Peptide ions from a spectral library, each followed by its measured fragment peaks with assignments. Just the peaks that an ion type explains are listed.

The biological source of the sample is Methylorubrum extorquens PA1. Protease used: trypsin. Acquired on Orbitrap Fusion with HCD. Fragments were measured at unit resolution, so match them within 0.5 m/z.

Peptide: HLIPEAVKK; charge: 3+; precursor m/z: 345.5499
129.16;1000 <y1-18>
147.15;174 <y1>
223.13;213 <y4^2 or a2>
251.09;582 <b2>
257.12;86 <y2-18>
275.14;256 <y2>
336.29;93 <y6^2 or a3>
364.17;872 <b3>
365.17;282 <b3+i>
374.27;111 <y3>
574.39;154 <y5>
Confidence: 99%

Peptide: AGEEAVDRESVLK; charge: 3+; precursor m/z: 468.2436
129.14;1000 <b2 or y1-18>
147.15;395 <y1>
258.00;222 <b3>
260.14;225 <y2>
316.08;135 <y8^3>
366.61;144 <y6^2>
423.56;133 <y7^2>
440.19;134 <b5-18>
462.45;286 <parent-18^3>
473.41;229 <y8^2>
508.94;576 <y9^2>
573.31;479 <y10^2>
628.97;153 <b12^2 or y11-18^2>
638.07;420 <y11^2>
657.54;185 <y12-18^2>
666.46;919 <y12^2>
731.41;164 <y6>
Confidence: 99%

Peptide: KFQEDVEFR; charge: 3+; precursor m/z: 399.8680
120.19;239 <immonium F>
157.12;147 <y1-18>
158.13;192 <y1-17>
175.12;525 <y1>
276.10;308 <b2 or y4^2>
322.14;1000 <y2>
404.20;130 <b3>
433.21;296 <y3-18>
451.20;806 <y3>
452.22;218 <y3+i>
550.35;185 <y4>
648.31;425 <b5>
649.46;147 <b5+i>
Confidence: 99%